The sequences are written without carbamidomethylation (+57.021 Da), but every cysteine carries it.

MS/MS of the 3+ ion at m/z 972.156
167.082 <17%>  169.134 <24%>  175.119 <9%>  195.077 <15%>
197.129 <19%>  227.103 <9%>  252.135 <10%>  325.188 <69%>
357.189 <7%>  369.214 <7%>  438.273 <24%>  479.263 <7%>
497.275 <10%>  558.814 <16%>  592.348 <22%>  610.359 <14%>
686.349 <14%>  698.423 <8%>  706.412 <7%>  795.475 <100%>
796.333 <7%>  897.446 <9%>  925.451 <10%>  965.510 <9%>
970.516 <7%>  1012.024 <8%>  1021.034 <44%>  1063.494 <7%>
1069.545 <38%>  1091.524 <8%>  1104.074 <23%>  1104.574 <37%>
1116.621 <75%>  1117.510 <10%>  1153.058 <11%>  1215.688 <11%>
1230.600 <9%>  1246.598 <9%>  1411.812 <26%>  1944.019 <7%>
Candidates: unknown
Measured neutral mass: 2913.446 Da

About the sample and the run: Organisms in this study: Saccharomyces cerevisiae and Homo sapiens. Sample details: extract: phosphopeptides (Fe(III)-IMAC enrichment). The spectra were recorded on Orbitrap Fusion Lumos.